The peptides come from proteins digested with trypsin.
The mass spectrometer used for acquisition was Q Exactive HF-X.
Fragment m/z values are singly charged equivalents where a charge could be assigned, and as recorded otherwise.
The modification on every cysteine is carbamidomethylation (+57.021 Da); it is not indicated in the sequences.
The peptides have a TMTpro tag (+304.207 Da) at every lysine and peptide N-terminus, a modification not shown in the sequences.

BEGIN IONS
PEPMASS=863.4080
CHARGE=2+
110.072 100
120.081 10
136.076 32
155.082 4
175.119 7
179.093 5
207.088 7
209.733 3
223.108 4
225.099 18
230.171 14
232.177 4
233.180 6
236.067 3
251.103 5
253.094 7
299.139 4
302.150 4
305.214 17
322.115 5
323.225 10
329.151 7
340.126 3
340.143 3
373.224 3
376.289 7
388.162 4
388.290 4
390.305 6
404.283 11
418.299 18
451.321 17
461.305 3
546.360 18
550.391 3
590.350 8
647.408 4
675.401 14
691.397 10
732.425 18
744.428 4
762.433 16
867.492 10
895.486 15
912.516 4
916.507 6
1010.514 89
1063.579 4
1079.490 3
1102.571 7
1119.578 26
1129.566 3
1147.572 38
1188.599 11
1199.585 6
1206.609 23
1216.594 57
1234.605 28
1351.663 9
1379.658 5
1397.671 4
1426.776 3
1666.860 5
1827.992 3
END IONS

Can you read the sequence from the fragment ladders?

Converting the precursor at m/z 863.4080 (2+) to neutral mass gives 1724.801 Da.

Here is the b series, read from the N-terminus and starting from a proton (1.007):
b1 418.299: +417.292 = L/I with the terminal +304.21
b2 546.360: +128.061 = Q
b3 675.401: +129.041 = E
b4 732.425: +57.024 = G
b5 895.486: +163.061 = Y
b6 1010.514: +115.028 = D
b7 1147.572: +137.058 = H
b8 1234.605: +87.033 = S
b9 1397.671: +163.066 = Y
Last b ion to MH+ minus water: 310.13 = possibly F + Y (order not shown)

What the steps support is LQEGYDHSY[310.13 Da]; they leave the rest open. Leu and Ile weigh the same, so both are written L.

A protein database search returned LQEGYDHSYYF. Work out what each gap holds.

YF weighs 310.132, for the gap of 310.13.
The peptide's calculated mass is 1724.801 Da.

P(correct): 0.99
Assigned peaks: 110.072 is Imm-H, 120.081 is Imm-F, 136.076 is Imm-Y, 207.088 is internal-HS-H2O, 223.108 is internal-SY-CO, 225.099 is internal-HS, 251.103 is internal-SY, 253.094 is internal-DH, 305.214 is whole tag, 322.115 is internal-DHS-H2O, 329.151 is y2, 340.126 is internal-DHS, 388.162 is internal-HSY, 390.305 is a1, 418.299 is b1, 546.360 is b2, 647.408 is a3, 675.401 is b3, 732.425 is b4, 867.492 is a5, 895.486 is b5, 1010.514 is b6, 1119.578 is a7, 1129.566 is b7-H2O, 1147.572 is b7, 1206.609 is a8, 1216.594 is b8-H2O, 1234.605 is b8, 1379.658 is b9-H2O, 1397.671 is b9